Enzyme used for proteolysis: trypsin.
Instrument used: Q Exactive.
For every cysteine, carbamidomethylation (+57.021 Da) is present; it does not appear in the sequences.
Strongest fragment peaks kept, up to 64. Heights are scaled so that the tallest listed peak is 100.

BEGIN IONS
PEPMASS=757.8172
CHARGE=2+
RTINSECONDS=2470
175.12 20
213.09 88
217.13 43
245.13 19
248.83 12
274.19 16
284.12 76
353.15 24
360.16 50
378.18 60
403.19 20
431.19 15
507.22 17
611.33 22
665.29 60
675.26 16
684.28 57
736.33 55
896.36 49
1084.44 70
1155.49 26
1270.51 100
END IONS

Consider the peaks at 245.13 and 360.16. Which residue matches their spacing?
The gap equals 115.03 and corresponds to aspartate (D), which has a residue mass of 115.03.

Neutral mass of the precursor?
The calculation (m/z − 1.00728) × 2 returns 1513.620 Da.

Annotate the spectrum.
213.09 = internal PD, 217.13 = a2, 245.13 = b2, 284.12 = internal PDA, 360.16 = b3, 378.18 = y3, 403.19 = a4, 431.19 = b4, 507.22 = y4, 665.29 = y6, 684.28 = y13 2+, 736.33 = y7, 896.36 = y8, 1084.44 = y10, 1155.49 = y11, 1270.51 = y12

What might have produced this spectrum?
FPDASTCASAECAK (prob. 99%)

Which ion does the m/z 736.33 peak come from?
The peak at m/z 736.33 belongs to y7, i.e. the last 7 residues (ASAECAK), charge 1+.

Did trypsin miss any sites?
No site was missed.

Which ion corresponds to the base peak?
The m/z 1270.51 peak is y12, meaning the last 12 residues (DASTCASAECAK), charge 1+.

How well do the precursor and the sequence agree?
The theoretical m/z is 757.8161, which gives an error of +1.4 ppm.